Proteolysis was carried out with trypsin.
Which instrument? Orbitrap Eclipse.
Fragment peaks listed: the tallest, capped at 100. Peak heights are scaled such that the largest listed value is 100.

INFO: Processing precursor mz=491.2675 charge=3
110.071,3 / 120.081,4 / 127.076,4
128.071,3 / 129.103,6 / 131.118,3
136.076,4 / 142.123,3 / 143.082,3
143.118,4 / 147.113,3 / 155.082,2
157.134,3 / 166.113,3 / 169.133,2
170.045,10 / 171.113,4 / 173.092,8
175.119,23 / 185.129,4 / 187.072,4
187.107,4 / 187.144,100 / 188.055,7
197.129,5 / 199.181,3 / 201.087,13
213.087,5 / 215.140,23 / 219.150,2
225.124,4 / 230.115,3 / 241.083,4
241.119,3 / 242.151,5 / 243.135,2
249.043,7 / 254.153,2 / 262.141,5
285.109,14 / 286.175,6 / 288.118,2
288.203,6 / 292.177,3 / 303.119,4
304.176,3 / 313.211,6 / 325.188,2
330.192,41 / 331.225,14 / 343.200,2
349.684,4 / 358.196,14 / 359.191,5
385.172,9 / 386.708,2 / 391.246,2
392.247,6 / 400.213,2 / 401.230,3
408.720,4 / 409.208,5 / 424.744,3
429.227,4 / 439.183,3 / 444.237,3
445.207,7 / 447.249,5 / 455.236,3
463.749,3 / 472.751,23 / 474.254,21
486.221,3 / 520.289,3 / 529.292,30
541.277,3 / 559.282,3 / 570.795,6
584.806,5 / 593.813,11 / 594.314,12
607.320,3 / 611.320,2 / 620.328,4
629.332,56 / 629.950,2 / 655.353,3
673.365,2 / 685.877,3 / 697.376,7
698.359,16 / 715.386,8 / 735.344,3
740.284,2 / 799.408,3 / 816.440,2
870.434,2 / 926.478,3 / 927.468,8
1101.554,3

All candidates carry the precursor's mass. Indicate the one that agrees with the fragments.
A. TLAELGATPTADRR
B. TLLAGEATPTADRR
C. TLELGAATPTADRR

It is A, TLAELGATPTADRR. Matches (b and y ions) = 14 for A, 11 for B and 11 for C.

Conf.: 0.99
Matched peaks: int. LG-CO (143.118); int. AT-H2O (155.082); int. LA-CO (157.134); y2++ (166.113); int. LG (171.113); int. AT (173.092); y1 (175.119); int. LA (185.129); int. AD (187.072); a2 (187.144); b2-H2O (197.129); int. AE (201.087); b2 (215.140); int. EL-H2O (225.124); int. GAT (230.115); int. LGA (242.151); int. EL (243.135); b3 (286.175); int. TAD (288.118); y2-H2O (313.211); int. LGAT (343.200); y6-NH3++ (349.684); y6++ (358.196); int. PTAD (385.172); y7++ (408.720); y8++ (444.237); y9-H2O++ (463.749); y9++ (472.751); y10-H2O++ (520.289); y10++ (529.292); int. PTADR (541.277); y11-H2O++ (584.806); y11++ (593.813); y11++ isotope (594.314); y12-H2O++ (620.328); y12++ (629.332); y13++ (685.877); y6-H2O (697.376); y6-NH3 (698.359); y6 (715.386); y7-NH3 (799.408); y7 (816.440); y9-H2O (926.478); y9-NH3 (927.468)